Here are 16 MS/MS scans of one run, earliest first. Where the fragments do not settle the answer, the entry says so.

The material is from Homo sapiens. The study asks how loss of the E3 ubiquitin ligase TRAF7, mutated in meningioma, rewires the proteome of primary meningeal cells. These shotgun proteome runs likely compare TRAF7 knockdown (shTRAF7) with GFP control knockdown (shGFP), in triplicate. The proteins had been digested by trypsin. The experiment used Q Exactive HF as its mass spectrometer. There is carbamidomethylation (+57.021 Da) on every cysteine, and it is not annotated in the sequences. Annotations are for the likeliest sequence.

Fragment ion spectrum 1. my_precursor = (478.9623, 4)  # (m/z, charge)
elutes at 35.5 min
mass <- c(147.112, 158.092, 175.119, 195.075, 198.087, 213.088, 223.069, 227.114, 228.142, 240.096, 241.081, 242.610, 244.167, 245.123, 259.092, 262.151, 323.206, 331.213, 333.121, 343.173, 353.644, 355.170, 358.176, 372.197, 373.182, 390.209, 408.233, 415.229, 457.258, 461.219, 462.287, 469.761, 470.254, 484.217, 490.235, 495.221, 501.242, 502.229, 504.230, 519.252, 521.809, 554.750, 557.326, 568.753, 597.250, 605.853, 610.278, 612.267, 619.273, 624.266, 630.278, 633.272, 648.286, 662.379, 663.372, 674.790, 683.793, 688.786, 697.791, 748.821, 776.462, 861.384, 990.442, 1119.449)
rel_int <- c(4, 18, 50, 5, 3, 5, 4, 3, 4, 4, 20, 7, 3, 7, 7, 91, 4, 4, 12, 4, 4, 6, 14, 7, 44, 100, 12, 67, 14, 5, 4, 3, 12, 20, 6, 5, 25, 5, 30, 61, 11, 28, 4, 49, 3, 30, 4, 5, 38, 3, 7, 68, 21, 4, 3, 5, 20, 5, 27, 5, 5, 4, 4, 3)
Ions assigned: 158.092 [y1-NH3], 175.119 [y1], 241.081 [internal EE-H2O], 245.123 [y2-NH3], 259.092 [internal EE], 262.151 [y2], 343.173 [b3], 358.176 [b6^2], 372.197 [y3-H2O], 373.182 [y3-NH3], 390.209 [y3], 495.221 [b8-H2O^2], 501.242 [y4-H2O], 502.229 [y4-NH3], 504.230 [b8^2], 519.252 [y4], 568.753 [b9^2], 624.266 [b10-H2O^2], 630.278 [y5-H2O], 633.272 [b10^2], 688.786 [b11-H2O^2], 697.791 [b11^2], 861.384 [b7-NH3]
Proposed peptides:
1. ADRESRYEEEEEQSR (prob. 99%)
PTMs: none; Precursor error: +0.3 ppm; Cleavages seen: 9 of 14; Observed mass: 1911.820 Da

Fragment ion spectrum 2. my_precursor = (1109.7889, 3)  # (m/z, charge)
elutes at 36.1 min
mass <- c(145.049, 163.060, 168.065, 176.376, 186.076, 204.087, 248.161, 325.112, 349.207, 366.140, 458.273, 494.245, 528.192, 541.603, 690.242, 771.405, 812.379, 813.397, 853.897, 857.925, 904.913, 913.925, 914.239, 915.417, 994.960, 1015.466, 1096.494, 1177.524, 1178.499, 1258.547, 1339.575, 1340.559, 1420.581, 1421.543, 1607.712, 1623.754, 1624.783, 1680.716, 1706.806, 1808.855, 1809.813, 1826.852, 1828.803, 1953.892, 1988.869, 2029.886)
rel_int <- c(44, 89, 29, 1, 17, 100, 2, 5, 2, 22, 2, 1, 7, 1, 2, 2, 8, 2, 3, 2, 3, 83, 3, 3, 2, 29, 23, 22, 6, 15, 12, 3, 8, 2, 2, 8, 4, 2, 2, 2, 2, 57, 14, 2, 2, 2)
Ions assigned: nothing assigned
Proposed peptides: no confident match
Observed mass: 3326.345 Da

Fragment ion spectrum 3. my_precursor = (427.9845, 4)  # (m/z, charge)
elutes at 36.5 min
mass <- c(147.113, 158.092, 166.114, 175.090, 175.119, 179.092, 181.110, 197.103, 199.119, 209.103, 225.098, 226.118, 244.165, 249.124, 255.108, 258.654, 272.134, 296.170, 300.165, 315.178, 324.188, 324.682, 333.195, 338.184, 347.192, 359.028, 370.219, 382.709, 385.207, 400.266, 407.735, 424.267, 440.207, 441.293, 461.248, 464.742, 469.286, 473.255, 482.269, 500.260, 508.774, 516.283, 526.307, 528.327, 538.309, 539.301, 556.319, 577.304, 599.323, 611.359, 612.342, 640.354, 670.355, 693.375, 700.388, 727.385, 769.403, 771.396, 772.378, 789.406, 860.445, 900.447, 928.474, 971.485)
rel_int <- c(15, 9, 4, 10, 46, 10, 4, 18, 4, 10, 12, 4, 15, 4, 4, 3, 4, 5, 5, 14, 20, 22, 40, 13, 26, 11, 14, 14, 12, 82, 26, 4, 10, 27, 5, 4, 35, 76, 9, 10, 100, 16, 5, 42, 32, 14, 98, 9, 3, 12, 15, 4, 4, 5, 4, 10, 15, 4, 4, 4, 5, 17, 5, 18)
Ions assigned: 158.092 [y1-NH3], 175.119 [y1], 272.134 [y3-NH3], 347.192 [y7^2], 382.709 [y8^2], 482.269 [y5-NH3], 577.304 [b6], 693.375 [y7]
Proposed peptides:
1. EGPPPVLASPAGHLPGGR (prob. 60%)
2. something else (prob. 40%)
Observed mass: 1707.909 Da

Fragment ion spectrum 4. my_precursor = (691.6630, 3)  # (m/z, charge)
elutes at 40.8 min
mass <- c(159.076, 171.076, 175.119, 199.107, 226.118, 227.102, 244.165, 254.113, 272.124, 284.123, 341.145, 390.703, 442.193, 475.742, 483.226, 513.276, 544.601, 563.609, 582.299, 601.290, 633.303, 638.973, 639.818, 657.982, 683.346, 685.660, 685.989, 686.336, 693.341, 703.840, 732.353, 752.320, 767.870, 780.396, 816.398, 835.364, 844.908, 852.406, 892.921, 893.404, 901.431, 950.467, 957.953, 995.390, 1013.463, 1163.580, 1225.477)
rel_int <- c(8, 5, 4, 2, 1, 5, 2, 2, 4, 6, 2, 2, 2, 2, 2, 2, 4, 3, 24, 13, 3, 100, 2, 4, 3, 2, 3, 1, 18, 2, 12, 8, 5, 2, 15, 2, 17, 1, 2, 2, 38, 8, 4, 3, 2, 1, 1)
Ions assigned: nothing assigned
Proposed peptides: unassigned
Observed mass: 2071.967 Da

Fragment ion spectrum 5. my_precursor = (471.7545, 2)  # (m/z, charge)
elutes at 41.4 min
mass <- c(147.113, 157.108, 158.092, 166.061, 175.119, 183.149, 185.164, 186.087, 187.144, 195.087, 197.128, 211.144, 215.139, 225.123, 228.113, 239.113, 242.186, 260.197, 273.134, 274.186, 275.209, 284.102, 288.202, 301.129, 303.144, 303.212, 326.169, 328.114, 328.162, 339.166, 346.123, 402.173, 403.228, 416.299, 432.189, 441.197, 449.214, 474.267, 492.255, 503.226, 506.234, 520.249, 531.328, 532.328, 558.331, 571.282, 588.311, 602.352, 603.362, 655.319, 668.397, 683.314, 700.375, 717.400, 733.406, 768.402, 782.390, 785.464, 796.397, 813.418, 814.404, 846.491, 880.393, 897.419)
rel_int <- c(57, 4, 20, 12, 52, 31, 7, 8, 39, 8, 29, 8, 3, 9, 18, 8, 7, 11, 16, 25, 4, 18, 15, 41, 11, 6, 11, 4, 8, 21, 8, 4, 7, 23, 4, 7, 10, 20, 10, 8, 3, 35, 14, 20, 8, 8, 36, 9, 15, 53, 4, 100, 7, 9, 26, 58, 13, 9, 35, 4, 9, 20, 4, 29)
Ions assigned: 147.113 [y1], 242.186 [y2-H2O], 260.197 [y2], 303.144 [b2-NH3], 432.189 [b3-NH3], 449.214 [b3], 492.255 [a4], 503.226 [b4-NH3], 520.249 [b4], 655.319 [a5], 683.314 [b5], 768.402 [a6], 796.397 [b6]
Proposed peptides:
1. YREAYLK (prob. 98%)
PTMs: none; Precursor error: -2.8 ppm; Cleavages seen: 4 of 6; Observed mass: 941.494 Da

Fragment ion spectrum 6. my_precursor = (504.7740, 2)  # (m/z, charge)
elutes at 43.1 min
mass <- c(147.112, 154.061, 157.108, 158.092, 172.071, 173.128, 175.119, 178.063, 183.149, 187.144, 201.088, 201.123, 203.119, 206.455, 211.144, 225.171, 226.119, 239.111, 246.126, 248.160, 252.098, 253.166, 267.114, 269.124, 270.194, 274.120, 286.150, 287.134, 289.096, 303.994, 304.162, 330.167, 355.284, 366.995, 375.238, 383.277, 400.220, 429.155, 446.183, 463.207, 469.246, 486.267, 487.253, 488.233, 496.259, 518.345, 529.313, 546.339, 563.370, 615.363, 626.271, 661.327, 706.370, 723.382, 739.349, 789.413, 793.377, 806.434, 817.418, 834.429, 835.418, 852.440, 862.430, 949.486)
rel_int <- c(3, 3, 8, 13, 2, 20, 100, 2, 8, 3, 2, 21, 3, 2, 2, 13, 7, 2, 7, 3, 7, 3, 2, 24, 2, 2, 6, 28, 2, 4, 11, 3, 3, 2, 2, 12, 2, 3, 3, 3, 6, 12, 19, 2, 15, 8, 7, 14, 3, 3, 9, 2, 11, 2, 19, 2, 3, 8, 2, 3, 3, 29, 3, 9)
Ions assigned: 157.108 [y1-H2O], 158.092 [y1-NH3], 175.119 [y1], 253.166 [b2-NH3], 270.194 [b2], 286.150 [y2-NH3], 289.096 [internal CQ], 355.284 [a3], 383.277 [b3], 446.183 [y3-NH3], 463.207 [y3], 496.259 [p-NH3^2], 518.345 [a4], 529.313 [b4-NH3], 546.339 [b4], 626.271 [y4], 706.370 [b5], 739.349 [y5], 806.434 [a6], 834.429 [b6], 835.418 [y6-NH3], 852.440 [y6]
Proposed peptides:
1. RLLYCQR (prob. 99%)
PTMs: only the fixed ones; Precursor error: -0.0 ppm; Cleavages seen: 6 of 6; Observed mass: 1007.533 Da

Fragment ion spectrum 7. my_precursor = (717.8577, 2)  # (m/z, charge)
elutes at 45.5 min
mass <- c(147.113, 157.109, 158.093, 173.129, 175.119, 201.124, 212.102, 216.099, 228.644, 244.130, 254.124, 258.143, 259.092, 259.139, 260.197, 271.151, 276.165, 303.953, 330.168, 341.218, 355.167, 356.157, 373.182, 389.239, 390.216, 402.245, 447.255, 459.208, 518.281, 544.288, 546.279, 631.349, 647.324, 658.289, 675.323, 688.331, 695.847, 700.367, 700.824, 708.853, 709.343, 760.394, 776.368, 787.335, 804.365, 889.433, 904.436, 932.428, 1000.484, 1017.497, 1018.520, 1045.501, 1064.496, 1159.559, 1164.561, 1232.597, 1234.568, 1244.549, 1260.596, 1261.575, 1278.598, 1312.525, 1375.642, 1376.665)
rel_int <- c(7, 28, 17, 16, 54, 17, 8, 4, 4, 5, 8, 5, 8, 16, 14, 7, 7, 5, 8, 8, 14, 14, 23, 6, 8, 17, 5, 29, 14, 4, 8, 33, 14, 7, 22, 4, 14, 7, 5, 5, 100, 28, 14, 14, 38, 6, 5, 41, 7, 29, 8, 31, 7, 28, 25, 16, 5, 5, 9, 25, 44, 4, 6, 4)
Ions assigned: 157.109 [y1-H2O], 158.093 [y1-NH3], 175.119 [y1], 216.099 [internal NT], 254.124 [b2-NH3], 259.092 [internal EE], 259.139 [y2-NH3], 271.151 [b2], 276.165 [y2], 373.182 [y3-NH3], 390.216 [y3], 518.281 [a4], 546.279 [b4], 631.349 [y5], 647.324 [a5], 658.289 [b5-NH3], 675.323 [b5], 708.853 [p-H2O^2], 709.343 [p-NH3^2], 760.394 [y6], 776.368 [a6], 787.335 [b6-NH3], 804.365 [b6], 889.433 [y7], 932.428 [b7], 1000.484 [y8-NH3], 1017.497 [y8], 1045.501 [b8], 1159.559 [b9], 1164.561 [y9], 1232.597 [a10], 1260.596 [b10], 1261.575 [y10-NH3], 1278.598 [y10]
Proposed peptides:
1. RNFQEEQINTR (prob. 99%)
PTMs: none; Precursor error: -0.2 ppm; Cleavages seen: 10 of 10; Observed mass: 1433.701 Da

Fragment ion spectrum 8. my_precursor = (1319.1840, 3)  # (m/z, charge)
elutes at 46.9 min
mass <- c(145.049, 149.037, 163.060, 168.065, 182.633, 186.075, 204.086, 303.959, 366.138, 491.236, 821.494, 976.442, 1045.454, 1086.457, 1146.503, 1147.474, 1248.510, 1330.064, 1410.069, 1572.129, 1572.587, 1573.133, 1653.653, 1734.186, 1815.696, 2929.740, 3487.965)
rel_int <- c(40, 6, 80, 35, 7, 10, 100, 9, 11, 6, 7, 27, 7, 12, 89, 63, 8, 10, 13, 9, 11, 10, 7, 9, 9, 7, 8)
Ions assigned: nothing assigned
Proposed peptides: no peptide assigned
Observed mass: 3954.530 Da

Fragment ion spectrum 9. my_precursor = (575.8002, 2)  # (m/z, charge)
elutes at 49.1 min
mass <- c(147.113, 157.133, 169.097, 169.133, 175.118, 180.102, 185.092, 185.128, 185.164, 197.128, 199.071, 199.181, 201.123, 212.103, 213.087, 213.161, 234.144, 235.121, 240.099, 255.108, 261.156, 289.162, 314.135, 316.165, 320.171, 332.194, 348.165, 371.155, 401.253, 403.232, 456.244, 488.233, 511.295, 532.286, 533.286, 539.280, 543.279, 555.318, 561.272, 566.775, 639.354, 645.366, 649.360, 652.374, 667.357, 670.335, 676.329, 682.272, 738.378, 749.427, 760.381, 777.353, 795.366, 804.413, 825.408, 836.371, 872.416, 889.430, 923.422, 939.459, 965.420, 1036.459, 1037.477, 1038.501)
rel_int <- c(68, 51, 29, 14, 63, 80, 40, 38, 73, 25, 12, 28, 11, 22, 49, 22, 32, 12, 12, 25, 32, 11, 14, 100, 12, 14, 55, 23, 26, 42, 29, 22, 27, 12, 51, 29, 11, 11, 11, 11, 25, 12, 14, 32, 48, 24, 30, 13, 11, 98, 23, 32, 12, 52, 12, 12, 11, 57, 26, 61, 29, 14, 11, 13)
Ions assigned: nothing assigned
Proposed peptides: none found
Observed mass: 1149.586 Da

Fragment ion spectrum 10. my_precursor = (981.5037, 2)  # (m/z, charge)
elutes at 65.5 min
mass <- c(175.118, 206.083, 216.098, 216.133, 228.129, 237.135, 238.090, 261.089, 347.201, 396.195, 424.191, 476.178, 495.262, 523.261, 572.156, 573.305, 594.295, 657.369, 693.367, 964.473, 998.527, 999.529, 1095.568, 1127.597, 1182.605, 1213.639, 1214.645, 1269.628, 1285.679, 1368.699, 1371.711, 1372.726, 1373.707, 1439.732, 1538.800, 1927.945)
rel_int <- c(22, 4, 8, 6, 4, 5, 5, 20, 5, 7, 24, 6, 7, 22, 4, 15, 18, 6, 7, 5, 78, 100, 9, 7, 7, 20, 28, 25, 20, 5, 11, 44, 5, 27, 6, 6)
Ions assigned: 175.118 [y1], 216.098 [internal SAG], 237.135 [internal HV], 396.195 [a5], 424.191 [b5], 495.262 [a6], 523.261 [b6], 594.295 [b7], 693.367 [b8], 964.473 [b11], 998.527 [y9], 1095.568 [y10], 1182.605 [y11], 1269.628 [y12], 1368.699 [y13], 1439.732 [y14], 1538.800 [y15]
Proposed peptides:
1. ASAGHVAVSSPTPETGPLQR (prob. 90%)
PTMs: none; Precursor error: -1.9 ppm; Cleavages seen: 8 of 19; Observed mass: 1960.993 Da

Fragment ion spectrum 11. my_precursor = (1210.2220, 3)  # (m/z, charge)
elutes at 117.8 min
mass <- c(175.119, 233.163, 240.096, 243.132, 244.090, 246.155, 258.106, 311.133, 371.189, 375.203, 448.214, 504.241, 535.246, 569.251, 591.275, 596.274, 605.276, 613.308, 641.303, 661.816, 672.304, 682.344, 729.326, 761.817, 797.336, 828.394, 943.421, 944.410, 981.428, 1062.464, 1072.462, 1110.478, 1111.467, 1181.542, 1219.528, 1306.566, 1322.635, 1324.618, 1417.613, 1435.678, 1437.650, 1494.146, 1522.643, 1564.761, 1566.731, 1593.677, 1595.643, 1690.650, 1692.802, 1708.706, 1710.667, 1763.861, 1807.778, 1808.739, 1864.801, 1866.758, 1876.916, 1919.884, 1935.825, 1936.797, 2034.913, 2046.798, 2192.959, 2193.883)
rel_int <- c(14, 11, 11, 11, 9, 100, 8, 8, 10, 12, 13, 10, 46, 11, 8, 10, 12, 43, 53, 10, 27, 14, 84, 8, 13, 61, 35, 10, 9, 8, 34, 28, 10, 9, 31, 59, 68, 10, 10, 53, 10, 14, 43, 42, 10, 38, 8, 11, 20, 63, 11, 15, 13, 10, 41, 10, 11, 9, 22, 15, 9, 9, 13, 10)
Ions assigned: nothing assigned
Proposed peptides: unidentified
Observed mass: 3627.644 Da

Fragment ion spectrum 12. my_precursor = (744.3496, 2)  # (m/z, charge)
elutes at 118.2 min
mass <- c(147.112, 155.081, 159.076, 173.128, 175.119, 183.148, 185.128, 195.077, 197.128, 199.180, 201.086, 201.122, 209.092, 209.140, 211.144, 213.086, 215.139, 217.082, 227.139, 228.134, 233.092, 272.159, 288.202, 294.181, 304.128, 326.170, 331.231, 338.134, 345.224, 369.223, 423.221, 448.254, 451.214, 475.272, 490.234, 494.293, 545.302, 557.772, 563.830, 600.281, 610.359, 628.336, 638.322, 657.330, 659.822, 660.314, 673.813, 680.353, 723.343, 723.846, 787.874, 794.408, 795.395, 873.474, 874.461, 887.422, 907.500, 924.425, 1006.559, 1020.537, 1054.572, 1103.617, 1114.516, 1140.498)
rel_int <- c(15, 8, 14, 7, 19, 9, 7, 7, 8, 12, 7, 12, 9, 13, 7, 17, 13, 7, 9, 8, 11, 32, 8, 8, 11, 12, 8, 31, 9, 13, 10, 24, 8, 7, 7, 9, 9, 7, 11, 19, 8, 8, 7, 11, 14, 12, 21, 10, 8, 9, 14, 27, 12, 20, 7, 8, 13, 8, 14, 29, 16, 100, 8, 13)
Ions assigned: 147.112 [y1], 228.134 [b3], 294.181 [y2], 448.254 [y4]
Proposed peptides:
1. IGGFTCLCMPGFK (prob. 55%)
2. something else (prob. 45%)
Observed mass: 1486.685 Da

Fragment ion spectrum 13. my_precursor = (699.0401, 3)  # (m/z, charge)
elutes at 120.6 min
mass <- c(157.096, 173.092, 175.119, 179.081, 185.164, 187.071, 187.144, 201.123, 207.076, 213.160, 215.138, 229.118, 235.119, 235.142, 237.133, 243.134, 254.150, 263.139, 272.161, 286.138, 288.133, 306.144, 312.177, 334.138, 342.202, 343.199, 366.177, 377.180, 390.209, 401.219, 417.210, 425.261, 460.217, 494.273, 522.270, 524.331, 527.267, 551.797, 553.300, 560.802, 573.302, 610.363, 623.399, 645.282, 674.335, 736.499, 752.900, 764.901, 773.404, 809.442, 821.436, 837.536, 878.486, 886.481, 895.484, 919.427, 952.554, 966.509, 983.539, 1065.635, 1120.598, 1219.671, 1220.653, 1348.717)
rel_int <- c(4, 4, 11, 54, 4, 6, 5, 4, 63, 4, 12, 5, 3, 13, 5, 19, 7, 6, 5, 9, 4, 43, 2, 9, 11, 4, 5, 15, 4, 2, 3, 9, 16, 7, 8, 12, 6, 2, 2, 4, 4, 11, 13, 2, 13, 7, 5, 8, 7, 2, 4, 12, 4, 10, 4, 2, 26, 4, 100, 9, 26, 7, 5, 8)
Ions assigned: nothing assigned
Proposed peptides: unidentified
Observed mass: 2094.098 Da

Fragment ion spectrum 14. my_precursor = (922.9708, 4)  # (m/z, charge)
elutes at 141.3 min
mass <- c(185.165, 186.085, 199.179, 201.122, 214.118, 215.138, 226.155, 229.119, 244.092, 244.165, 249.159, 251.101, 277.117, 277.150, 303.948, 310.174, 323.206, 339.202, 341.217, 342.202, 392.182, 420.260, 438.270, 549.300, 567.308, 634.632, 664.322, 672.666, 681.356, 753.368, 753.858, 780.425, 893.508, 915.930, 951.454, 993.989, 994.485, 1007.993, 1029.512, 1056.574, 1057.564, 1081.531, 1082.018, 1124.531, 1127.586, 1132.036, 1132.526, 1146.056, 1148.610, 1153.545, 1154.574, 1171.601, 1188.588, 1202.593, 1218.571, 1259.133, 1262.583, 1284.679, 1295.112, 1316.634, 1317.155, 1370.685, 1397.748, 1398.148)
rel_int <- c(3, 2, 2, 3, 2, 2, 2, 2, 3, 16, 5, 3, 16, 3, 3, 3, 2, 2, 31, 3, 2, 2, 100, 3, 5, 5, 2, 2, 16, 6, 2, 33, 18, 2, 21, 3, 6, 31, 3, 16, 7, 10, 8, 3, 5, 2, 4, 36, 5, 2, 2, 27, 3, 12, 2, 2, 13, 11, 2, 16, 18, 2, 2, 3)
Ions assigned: nothing assigned
Proposed peptides: no confident match
Observed mass: 3687.854 Da

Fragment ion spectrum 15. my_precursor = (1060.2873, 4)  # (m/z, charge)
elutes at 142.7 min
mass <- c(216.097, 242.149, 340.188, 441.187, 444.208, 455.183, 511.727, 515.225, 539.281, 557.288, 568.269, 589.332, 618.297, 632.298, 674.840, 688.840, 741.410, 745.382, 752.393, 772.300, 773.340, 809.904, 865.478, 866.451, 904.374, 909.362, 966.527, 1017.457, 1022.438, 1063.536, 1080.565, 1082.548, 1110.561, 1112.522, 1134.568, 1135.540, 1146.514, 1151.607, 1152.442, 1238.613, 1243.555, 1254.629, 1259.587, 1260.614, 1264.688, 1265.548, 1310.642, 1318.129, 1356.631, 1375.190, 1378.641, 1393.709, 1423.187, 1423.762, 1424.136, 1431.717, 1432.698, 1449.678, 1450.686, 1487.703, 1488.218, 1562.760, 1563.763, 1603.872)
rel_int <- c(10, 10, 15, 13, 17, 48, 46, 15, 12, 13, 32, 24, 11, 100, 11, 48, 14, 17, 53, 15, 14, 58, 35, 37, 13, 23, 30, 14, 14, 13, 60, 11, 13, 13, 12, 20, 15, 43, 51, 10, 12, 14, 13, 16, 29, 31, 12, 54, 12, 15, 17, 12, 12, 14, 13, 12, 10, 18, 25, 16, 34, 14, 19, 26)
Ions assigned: 216.097 [internal NT], 242.149 [internal IQ], 340.188 [internal PLE], 455.183 [b7^2], 511.727 [b8^2], 515.225 [b4], 568.269 [b9^2], 589.332 [y5], 632.298 [b10^2], 688.840 [b11^2], 745.382 [b12^2], 752.393 [y6], 772.300 [b6], 809.904 [b13^2], 865.478 [y7], 866.451 [b14^2], 909.362 [b7], 966.527 [y8], 1022.438 [b8], 1063.536 [y9-NH3], 1080.565 [y9], 1134.568 [y10-NH3], 1135.540 [b9], 1151.607 [y10], 1260.614 [b21^2], 1264.688 [y11], 1318.129 [b22^2], 1375.190 [y24^2], 1393.709 [y12], 1423.187 [b24^2], 1431.717 [y25^2], 1487.703 [b25^2], 1603.872 [y14]
Proposed peptides:
1. DRNEPCHIIQILEIMSAVRDEDPLELANTLYNNTIK (prob. 99%)
PTMs: only the fixed ones; Precursor error: +1.3 ppm; Cleavages seen: 20 of 35; Observed mass: 4237.120 Da

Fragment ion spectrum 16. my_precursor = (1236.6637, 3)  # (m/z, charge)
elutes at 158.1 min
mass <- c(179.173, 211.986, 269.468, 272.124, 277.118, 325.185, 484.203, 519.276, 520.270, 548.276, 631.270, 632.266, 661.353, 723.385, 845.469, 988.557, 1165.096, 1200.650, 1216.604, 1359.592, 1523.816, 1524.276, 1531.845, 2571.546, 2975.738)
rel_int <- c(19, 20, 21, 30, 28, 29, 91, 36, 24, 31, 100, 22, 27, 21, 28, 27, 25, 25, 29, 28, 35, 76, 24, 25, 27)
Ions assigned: nothing assigned
Proposed peptides: not identified
Observed mass: 3706.969 Da